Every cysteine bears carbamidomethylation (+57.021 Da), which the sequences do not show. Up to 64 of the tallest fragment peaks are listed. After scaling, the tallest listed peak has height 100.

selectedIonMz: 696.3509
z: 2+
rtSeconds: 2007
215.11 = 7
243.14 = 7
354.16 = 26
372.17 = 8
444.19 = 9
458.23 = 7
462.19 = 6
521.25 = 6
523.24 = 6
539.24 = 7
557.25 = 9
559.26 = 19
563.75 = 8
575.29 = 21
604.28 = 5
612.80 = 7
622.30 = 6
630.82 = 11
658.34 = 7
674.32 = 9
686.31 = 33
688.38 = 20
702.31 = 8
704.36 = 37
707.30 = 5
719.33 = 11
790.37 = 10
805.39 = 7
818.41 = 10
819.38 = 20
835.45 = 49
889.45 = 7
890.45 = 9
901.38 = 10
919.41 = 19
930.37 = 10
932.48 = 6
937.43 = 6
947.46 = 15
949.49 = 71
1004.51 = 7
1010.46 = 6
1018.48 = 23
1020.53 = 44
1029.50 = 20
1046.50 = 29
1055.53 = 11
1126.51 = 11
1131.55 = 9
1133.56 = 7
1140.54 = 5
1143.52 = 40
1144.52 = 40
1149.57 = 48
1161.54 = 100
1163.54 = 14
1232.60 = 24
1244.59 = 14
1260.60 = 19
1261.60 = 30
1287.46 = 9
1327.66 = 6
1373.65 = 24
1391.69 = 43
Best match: EIEANFDKVDVL [confident]
Formula: C62H98N14O22
Calculated monoisotopic mass: 1390.6980 Da
Matched intensity: 56%
Backbone bonds with an ion: 9 of 11
Protein: Short chain dehydrogenase (PDIGIT_LOCUS2710, A0A9W4U8N1)
Taxon: Periconia digitata
Peptide ends: one end was not made by the enzyme
Order not fixed by the main ion series: E1-I2, D7-K8
Annotated peaks: [(243.14, "b2"), (354.16, "b3-18"), (372.17, "b3"), (539.24, "b5-18"), (557.25, "b5"), (575.29, "y10^2"), (622.30, "b11-17^2"), (630.82, "b11^2"), (686.31, "b6-18"), (688.38, "y6"), (835.45, "y7"), (932.48, "y8-17"), (947.46, "b8"), (949.49, "y8"), (1020.53, "y9"), (1029.50, "b9-17"), (1046.50, "b9"), (1131.55, "y10-18"), (1143.52, "b10-18"), (1144.52, "b10-17"), (1149.57, "y10"), (1161.54, "b10"), (1260.60, "b11")]

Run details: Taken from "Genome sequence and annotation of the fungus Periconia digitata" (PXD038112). Sample source (organism): Periconia digitata. The sample: strain: Y3 (CNCM I-4278); material: mycelium. Proteins were subjected to digestion with trypsin. MS/MS acquired on timsTOF Pro.